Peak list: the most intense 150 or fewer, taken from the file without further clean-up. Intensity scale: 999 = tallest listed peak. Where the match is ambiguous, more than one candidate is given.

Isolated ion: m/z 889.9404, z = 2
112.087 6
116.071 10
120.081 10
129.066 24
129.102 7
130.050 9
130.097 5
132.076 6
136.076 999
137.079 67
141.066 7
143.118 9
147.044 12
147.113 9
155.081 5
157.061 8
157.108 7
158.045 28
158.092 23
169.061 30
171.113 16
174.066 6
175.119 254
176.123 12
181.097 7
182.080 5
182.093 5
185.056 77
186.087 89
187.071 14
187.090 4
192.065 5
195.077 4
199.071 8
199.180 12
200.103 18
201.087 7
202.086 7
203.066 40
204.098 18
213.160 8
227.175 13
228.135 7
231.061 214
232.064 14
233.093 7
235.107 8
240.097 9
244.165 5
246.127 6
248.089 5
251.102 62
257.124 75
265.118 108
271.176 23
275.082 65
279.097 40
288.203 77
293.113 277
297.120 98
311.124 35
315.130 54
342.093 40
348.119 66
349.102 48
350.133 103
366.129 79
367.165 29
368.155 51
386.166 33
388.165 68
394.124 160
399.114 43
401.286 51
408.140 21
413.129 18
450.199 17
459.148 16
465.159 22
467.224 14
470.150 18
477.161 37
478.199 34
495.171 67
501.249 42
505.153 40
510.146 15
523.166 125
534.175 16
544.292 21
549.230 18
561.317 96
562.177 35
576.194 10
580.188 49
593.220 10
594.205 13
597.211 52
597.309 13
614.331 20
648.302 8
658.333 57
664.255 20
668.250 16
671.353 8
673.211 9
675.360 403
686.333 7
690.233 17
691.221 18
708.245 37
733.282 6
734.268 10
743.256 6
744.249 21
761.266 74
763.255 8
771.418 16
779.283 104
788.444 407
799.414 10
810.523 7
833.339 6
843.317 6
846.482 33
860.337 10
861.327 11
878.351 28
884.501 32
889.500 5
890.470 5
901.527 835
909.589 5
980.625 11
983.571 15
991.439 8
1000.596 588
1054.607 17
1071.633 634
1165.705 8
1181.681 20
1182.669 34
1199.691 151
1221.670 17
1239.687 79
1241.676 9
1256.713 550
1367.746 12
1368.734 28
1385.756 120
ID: N[+0.9840]DYEGQAVLINC[+57.0215]LLR, 0.99
Explained intensity: 87% | Bond coverage: 13 of 14 | Order not fixed by the main ion series: N1-D2
Annotated peaks: immonium R-NH3 = 112.087; immonium Y = 136.076; immonium Y isotope = 137.079; internal AV-CO = 143.118; y1-H2O = 157.108; y1-NH3 = 158.092; internal EG-H2O = 169.061; internal AV = 171.113; y1 = 175.119; y1 isotope = 176.123; internal GQ = 186.087; internal EG = 187.071; internal GQ isotope = 187.090; internal LI-CO = 199.180; internal QA = 200.103; a2 = 203.066; internal VL = 213.160; internal LI = 227.175; internal IN = 228.135; b2 = 231.061; b2 isotope = 232.064; internal DY-CO = 251.102; internal GQA = 257.124; internal YE-CO = 265.118; y2-NH3 = 271.176; internal NC[+57.0215] = 275.082; internal DY = 279.097; y2 = 288.203; internal YE = 293.113; internal EGQ-H2O = 297.120; internal EGQ = 315.130; internal YEG = 350.133; a3 = 366.129; internal EGQA = 386.166; internal INC[+57.0215] = 388.165; b3 = 394.124; y3 = 401.286; internal DYE = 408.140; internal DYEG = 465.159; a4 = 495.171; internal LINC[+57.0215] = 501.249; b4-H2O = 505.153; b4 = 523.166; y4-NH3 = 544.292; y4 = 561.317; b5-H2O = 562.177; b5 = 580.188; y5-NH3 = 658.333; y5 = 675.360; b6-H2O = 690.233; b6-NH3 = 691.221; b6 = 708.245; b7-H2O = 761.266; y6-NH3 = 771.418; b7 = 779.283; y6 = 788.444; b8-H2O = 860.337; b8-NH3 = 861.327; b8 = 878.351; y7-NH3 = 884.501; y7 = 901.527; y8-NH3 = 983.571; b9 = 991.439; y8 = 1000.596; y9-NH3 = 1054.607; y9 = 1071.633; y10-NH3 = 1182.669; y10 = 1199.691; y11-NH3 = 1239.687; y11 = 1256.713; y12-H2O = 1367.746; y12-NH3 = 1368.734; y12 = 1385.756

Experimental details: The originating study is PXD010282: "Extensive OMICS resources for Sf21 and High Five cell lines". The study's record names Spodoptera frugiperda and Trichoplusia ni. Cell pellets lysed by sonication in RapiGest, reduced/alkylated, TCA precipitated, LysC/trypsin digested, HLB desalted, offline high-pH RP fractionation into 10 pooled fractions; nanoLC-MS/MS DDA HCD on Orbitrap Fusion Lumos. Digestion of the proteins employed trypsin. Fragment peaks have been charge-reduced to 1+ wherever their charge could be determined.